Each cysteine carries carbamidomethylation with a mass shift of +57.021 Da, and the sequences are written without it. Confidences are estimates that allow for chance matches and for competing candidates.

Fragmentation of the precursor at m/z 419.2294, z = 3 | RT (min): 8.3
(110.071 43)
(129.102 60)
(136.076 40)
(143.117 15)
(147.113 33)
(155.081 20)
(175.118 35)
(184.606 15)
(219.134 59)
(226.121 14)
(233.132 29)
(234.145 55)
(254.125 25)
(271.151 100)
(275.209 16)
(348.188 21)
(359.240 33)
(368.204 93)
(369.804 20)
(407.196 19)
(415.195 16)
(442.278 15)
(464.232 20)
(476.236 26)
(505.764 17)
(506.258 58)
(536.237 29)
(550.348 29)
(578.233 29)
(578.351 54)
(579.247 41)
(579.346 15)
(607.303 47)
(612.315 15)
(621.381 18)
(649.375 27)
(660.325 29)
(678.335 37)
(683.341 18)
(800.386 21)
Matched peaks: 147.11 is y1, 234.15 is y2, 348.19 is y3, 506.26 is y5, 607.30 is y6, 678.34 is y7, 271.15 is b2, 368.20 is b3, 184.61 is b3²⁺, 233.13 is b4²⁺, 649.38 is b6, 129.10 is y1-H2O, 660.33 is y7-H2O, 254.13 is b2-NH3, 621.38 is a6
Rank 1: NRPPLATSANSK, very strong
Formula: C52H90N18O18; Bonds covered: 9 of 11

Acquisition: The biological material was derived from Bos taurus. Rumen epithelium ground in liquid nitrogen, lysed in urea buffer, reduced, alkylated, acetone precipitated, trypsin digested and C18 desalted. Label-free nanoLC-MS/MS on a C18 column with a Q Exactive HF, data-dependent top-40 HCD. Recorded for this sample: strain: Holstein; material: rumen epithelium. The protease here was trypsin. Acquired on Q Exactive HF with HCD.